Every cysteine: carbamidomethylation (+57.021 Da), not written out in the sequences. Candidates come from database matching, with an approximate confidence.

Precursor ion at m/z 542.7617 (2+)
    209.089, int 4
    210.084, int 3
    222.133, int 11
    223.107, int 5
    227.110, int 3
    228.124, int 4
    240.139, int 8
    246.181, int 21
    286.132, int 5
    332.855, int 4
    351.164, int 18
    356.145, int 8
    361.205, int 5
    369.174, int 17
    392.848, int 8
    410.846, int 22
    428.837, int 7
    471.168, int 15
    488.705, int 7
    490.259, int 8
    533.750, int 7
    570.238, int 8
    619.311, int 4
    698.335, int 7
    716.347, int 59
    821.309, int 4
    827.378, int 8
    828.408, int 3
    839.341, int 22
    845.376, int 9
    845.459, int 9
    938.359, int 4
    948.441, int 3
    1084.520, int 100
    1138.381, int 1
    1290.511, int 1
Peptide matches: {"[-17.0265]-QKEPEEDVK": 0.99}
Formula: C46H73N11O19; Theoretical neutral mass: 1083.5084 Da; Precursor error: +0.4 ppm; Matched intensity: 70%; Cleavages seen: 5 of 8; Residues whose order the peaks leave open: Q1-K2, P4-E5, V8-K9
Assigned peaks: 223.107 is b_2-NH3; 246.181 is y_2; 351.164 is b_3-H2O; 356.145 is int(EPE); 361.205 is y_3; 369.174 is b_3; 490.259 is y_4; 533.750 is precursor-H2O++; 570.238 is int(PEEDV); 698.335 is y_6-H2O; 716.347 is y_6; 827.378 is y_7-H2O; 839.341 is b_7; 845.376 is y_7; 1084.520 is precursor

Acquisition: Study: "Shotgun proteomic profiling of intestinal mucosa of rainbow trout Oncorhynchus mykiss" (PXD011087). The material is from Oncorhynchus mykiss. Recorded for this sample: material: posterior intestinal mucosa; treatment: Yersinia ruckeri biotype 1 (CSF007-82) bath exposure; time: 3 days post exposure; extract: FASP tryptic digest. The enzyme used for digestion was trypsin. Which instrument? TripleTOF 5600.